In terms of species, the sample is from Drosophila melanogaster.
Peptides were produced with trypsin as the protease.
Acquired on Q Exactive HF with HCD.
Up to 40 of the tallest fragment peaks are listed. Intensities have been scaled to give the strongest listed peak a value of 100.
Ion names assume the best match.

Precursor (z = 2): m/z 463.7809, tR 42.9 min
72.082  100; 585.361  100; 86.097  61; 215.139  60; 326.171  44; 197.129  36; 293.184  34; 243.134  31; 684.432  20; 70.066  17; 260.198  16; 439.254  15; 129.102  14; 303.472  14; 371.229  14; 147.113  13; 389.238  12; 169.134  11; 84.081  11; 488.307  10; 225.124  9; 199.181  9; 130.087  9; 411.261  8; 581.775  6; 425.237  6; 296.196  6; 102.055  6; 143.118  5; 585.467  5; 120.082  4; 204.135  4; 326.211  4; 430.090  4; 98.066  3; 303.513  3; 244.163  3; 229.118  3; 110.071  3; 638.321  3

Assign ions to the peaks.
147.11  y1
260.20  y2
389.24  y3
488.31  y4
585.36  y5
293.18  y5++
684.43  y6
243.13  b2
439.25  b4
129.10  y1-H2O
130.09  y1-NH3
371.23  y3-H2O
225.12  b2-H2O
102.06  a1
215.14  a2
411.26  a4
169.13  int VP-CO
197.13  int VP
229.12  int VE
296.20  int VPV
326.17  int PVE
425.24  int VPVE
70.07  Imm-P
72.08  Imm-V
84.08  Imm-K-NH3
86.10  Imm-L/I

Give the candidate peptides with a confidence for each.
EIVPVEIK (secure)

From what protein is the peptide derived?
FI23938p1 (CG9149-RA, T1W0I3), residues 231 to 238; it is shared, with other genes numbering 1.

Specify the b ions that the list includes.
b2 and b4.

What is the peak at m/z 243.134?
m/z 243.134 is b2: the first 2 residues (EI), charge 1+.

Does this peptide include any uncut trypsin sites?
None.